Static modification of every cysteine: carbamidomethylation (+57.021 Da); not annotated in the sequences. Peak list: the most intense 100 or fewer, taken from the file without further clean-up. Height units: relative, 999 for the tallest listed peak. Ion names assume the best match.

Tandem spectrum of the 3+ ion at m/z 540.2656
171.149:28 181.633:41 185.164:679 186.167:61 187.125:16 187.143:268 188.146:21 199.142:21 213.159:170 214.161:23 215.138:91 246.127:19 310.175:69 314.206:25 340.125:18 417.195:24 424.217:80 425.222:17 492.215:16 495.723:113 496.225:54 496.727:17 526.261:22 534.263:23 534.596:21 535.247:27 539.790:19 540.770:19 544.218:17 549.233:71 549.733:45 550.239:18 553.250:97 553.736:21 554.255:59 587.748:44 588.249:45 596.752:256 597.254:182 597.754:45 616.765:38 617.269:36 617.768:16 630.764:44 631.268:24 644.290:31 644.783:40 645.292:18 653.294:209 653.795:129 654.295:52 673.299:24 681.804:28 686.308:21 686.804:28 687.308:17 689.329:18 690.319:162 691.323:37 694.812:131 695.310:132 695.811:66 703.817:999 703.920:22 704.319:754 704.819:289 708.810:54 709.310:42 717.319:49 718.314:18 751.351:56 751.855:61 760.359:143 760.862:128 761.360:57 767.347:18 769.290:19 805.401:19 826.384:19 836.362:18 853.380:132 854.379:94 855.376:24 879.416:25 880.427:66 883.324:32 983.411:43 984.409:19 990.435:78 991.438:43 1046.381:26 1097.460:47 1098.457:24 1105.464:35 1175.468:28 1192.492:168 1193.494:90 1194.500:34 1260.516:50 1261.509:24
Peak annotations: a2+ = 185.16 | a2+ isotope = 186.17 | internal IT-CO = 187.14 | internal IT-CO isotope = 188.15 | b2+ = 213.16 | b2+ isotope = 214.16 | internal IT = 215.14 | y2+ = 310.18 | b3+ = 314.21 | internal SDH = 340.13 | internal TLSD = 417.20 | y3+ = 424.22 | y3+ isotope = 425.22 | y7++ = 495.72 | y7++ isotope = 496.23 | y7++ 2nd isotope = 496.73 | prec-H2O+++ = 534.26 | prec-H2O+++ isotope = 534.60 | y4-H2O+ = 535.25 | y9-H2O++ = 587.75 | y9-H2O++ isotope = 588.25 | y9++ = 596.75 | y9++ isotope = 597.25 | y9++ 2nd isotope = 597.75 | y10-H2O++ = 644.29 | y10-NH3++ = 644.78 | y10++ = 653.29 | y10++ isotope = 653.80 | y10++ 2nd isotope = 654.30 | y5+ = 690.32 | y5+ isotope = 691.32 | y11-H2O++ = 694.81 | y11-NH3++ = 695.31 | y11-NH3++ isotope = 695.81 | y11++ = 703.82 | y11++ isotope = 704.32 | y11++ 2nd isotope = 704.82 | y12-H2O++ = 751.35 | y12-H2O++ isotope = 751.86 | y12++ = 760.36 | y12++ isotope = 760.86 | y12++ 2nd isotope = 761.36 | y6+ = 853.38 | y6+ isotope = 854.38 | y6+ 2nd isotope = 855.38 | y7+ = 990.44 | y7+ isotope = 991.44 | y8+ = 1105.46 | y9-NH3+ = 1175.47 | y9+ = 1192.49 | y9+ isotope = 1193.49 | y9+ 2nd isotope = 1194.50
Proposed peptide: VITLSDHYHENYK
Assignment confidence: 99%
Elemental formula: C73H107N19O23; Monoisotopic mass: 1617.7787 Da; Precursor error: -2.3 ppm; Bond coverage: 10 of 12; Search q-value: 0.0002; Protein's organism: Saccharomyces cerevisiae

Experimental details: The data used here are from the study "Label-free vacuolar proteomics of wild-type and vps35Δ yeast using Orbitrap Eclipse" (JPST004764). Species: Saccharomyces cerevisiae. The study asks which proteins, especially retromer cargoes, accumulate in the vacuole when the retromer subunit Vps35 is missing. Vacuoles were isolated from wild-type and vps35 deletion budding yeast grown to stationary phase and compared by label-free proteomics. Digest: trypsin. Instrument and fragmentation method: Orbitrap Eclipse, HCD.